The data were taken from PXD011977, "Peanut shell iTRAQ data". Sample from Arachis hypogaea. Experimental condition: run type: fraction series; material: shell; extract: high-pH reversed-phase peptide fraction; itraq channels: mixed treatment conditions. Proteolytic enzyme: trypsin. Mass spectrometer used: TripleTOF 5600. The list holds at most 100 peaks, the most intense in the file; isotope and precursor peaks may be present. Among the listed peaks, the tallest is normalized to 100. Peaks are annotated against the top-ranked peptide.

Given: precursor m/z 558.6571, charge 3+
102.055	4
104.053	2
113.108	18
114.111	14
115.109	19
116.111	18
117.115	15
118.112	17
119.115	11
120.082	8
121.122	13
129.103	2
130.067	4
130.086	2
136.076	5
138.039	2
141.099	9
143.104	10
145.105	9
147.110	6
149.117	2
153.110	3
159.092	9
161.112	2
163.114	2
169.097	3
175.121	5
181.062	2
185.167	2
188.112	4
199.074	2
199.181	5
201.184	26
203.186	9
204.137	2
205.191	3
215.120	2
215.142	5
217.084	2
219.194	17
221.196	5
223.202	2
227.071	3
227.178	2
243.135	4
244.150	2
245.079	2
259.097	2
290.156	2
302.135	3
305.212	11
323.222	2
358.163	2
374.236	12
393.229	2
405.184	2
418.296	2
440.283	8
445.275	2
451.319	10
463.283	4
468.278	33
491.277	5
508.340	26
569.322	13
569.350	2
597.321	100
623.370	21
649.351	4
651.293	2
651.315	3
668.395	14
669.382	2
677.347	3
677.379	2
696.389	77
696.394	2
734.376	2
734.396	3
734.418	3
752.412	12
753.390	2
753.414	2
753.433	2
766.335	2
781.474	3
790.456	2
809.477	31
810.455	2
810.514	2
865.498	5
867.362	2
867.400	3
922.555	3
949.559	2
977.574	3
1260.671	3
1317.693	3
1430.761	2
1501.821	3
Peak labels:
imm(E) 102.055
tag reporter 113.108
tag reporter 114.111
tag reporter 115.109
tag reporter 116.111
tag reporter 117.115
tag reporter 118.112
tag reporter 119.115
tag reporter 121.122
imm(Y) 136.076
int LL-CO 199.181
int LE-CO 215.142
int ED-CO 217.084
int LL 227.178
int LE 243.135
int ED 245.079
cleaved tag 305.212
int LED 358.163
a1 440.283
y1 451.319
b1 468.278
y2 508.340
a2 569.322
b2 597.321
y3 623.370
a3 668.395
b3 696.389
y4-H2O 734.396
y4 752.412
y4 13C 753.414
a4 781.474
b4 809.477
y5 865.498
b5 922.555
Best candidate: (itraq8)-YEVLLEDGK(itraq8), 99%
Chemical formula: C62[13C]14H124N16[15N]2O23 | Calculated mass: 1672.9497 Da | Precursor error: -0.1 ppm | Matched intensity: 68% | Bond coverage: 8 of 8 | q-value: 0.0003